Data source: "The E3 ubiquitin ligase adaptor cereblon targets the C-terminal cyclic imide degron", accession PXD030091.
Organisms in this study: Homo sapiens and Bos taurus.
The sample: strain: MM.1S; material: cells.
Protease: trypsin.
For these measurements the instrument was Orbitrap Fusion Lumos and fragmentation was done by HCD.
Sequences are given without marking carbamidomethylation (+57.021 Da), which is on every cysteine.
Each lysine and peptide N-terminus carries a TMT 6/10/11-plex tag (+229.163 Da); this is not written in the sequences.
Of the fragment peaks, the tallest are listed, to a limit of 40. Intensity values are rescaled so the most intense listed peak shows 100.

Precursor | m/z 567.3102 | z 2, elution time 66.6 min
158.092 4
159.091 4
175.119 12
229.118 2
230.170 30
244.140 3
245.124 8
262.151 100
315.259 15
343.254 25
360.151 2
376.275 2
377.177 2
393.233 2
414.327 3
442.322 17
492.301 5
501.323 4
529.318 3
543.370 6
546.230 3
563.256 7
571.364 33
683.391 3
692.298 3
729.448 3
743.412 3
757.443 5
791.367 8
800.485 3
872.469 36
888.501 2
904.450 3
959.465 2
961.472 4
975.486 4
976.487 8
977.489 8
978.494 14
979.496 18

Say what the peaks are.
y1-NH3 = 158.092, imm(W) = 159.091, y1 = 175.119, internal-VE = 229.118, whole tag = 230.170, y2-H2O = 244.140, y2-NH3 = 245.124, y2 = 262.151, a1 = 315.259, b1 = 343.254, y3-NH3 = 360.151, y3 = 377.177, a2 = 414.327, b2 = 442.322, a3 = 543.370, y4-NH3 = 546.230, y4 = 563.256, b3 = 571.364, y5 = 692.298, a4 = 729.448, b4 = 757.443, y6 = 791.367, b5 = 872.469

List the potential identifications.
IVEWDSR, 0.99

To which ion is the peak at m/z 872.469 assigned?
m/z 872.469, ion b5, the first 5 residues (IVEWD), charge 1+.

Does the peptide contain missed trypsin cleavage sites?
It has none.